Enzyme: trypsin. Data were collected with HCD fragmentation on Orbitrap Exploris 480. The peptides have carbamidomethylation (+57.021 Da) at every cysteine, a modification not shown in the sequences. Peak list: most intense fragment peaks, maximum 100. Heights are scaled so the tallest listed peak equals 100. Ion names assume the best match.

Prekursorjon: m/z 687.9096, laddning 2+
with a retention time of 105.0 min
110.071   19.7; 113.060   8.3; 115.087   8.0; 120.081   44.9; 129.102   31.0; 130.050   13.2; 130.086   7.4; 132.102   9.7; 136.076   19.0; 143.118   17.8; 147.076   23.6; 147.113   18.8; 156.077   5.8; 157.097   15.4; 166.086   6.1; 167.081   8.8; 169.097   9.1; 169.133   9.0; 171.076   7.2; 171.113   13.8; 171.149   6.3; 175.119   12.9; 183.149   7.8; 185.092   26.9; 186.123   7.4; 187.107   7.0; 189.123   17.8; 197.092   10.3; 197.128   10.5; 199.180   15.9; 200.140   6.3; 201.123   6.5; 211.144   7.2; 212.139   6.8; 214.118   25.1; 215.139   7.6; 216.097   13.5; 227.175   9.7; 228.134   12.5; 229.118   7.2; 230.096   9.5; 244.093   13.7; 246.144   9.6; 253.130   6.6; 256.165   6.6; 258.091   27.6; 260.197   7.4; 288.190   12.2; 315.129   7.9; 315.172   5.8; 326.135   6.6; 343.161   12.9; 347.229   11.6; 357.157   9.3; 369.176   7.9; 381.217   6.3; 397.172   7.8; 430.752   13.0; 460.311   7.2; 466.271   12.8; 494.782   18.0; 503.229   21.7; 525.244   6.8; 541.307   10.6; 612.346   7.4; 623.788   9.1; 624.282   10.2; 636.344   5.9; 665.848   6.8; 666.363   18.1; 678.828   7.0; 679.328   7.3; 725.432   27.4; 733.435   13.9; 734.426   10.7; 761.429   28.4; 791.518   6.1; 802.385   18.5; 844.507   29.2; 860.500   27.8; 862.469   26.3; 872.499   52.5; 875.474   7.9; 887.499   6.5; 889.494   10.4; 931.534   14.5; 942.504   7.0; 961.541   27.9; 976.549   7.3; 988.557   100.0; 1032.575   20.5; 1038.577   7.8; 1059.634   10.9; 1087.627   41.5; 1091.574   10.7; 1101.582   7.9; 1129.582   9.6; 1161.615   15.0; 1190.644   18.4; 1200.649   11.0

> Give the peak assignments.
  132.10 y1
  189.12 y2
  288.19 y3
  171.11 b2
  761.43 b8
  381.22 b8(2+)
  860.50 b9
  430.75 b9(2+)
  931.53 b10
  466.27 b10(2+)
  988.56 b11
  494.78 b11(2+)
  1087.63 b12
  143.12 a2
  733.44 a8
  1059.63 a12
  228.13 internal-VAG
  256.17 internal-GVV
  110.07 immonium H

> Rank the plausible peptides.
IGLHSGPVVAGVVGL [99%]

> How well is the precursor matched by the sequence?
Taking 687.9088 as the calculated m/z, the error equals +1.1 ppm.